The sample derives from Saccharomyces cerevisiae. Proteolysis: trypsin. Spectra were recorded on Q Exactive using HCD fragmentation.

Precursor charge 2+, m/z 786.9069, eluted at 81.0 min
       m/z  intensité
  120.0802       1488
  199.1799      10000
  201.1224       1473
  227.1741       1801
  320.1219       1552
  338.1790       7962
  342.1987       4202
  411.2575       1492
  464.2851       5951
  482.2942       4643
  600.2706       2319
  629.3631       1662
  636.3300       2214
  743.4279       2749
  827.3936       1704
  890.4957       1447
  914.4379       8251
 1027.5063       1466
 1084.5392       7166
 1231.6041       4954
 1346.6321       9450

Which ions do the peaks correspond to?
F immonium 120.08 | a2 199.18 | int LS 201.12 | b2 227.17 | int DFG 320.12 | y2 338.18 | b3 342.20 | y4 600.27 | y6 827.39 | y7 914.44 | y8 1027.51 | y9 1084.54 | y10 1231.60 | y11 1346.63

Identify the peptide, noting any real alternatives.
IIDFGLSNIFDYR
Conf.: 0.99

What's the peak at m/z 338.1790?
That's y2 at m/z 338.1790, in other words the last 2 residues (YR), charge 1+.